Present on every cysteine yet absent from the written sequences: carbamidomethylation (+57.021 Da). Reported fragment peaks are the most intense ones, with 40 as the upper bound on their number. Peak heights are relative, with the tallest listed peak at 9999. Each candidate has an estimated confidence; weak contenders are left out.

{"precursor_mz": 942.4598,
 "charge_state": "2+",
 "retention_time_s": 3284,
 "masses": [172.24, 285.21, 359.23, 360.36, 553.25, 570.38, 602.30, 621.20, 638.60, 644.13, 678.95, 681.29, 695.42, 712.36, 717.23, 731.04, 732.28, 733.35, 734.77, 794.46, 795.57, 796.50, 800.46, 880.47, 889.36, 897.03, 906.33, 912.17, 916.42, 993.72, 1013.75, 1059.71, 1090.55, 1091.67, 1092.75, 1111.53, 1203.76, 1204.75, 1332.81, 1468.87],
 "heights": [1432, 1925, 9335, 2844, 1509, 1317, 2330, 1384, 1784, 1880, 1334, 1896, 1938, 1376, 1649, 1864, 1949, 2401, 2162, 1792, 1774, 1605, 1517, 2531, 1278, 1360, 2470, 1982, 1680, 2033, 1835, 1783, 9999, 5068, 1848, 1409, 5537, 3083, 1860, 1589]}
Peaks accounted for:
1090.55,y9
359.23,y3
1203.76,y10
1091.67,y9 iso1
1204.75,y10 iso1
360.36,y3 iso1
880.47,y7
602.30,y5
285.21,b2
681.29,b5
794.46,b6
717.23,y6
1468.87,y12
800.46,y13²⁺
553.25,b4
172.24,b1
Sequence: (carb)-QLMHQLPIYDQDPSR (very likely)
Chemical formula: C81H126N24O26S
Theoretical neutral mass: 1882.8996 Da
Mass error: +2.9 ppm
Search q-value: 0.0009
Order taken from the database: P7-I8, Q11-D12, P13-R15

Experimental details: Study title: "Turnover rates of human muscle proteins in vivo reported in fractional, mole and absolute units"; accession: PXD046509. Sample origin: Homo sapiens. Muscle homogenised in Triton buffer, soluble fraction FASP trypsin digested, spiked with yeast ADH1; nanoLC C18 90 min gradient, data-dependent HCD MS/MS on Orbitrap Fusion. Sample details: material: vastus lateralis muscle; clinical group: healthy, physically active; treatment: daily deuterium oxide (D2O) intake; time: day 8 of D2O intake. Proteolytic enzyme: trypsin. Instrument: Q Exactive HF, HCD. Low-resolution MS/MS; allow 0.5 m/z on fragment masses.